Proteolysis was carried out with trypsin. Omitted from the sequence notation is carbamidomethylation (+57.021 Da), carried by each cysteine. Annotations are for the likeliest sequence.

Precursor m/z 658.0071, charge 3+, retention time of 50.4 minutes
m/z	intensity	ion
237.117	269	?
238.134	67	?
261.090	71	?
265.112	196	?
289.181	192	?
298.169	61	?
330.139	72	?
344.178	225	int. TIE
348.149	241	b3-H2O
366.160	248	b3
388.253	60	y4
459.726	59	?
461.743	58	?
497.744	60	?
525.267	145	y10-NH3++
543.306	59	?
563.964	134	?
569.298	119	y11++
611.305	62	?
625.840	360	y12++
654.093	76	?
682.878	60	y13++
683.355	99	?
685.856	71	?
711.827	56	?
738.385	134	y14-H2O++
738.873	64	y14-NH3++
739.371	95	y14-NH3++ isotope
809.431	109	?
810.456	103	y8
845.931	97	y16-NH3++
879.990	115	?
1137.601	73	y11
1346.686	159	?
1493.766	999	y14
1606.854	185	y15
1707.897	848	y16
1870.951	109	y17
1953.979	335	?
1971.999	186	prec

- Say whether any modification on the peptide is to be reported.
  No, none.

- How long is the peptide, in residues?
  It contains 18 residues.

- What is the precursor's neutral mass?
  The calculation (m/z − 1.00728) × 3 returns 1970.999 Da.

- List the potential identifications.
  TYTIENLAQQGDHIVAAK
Confidence: high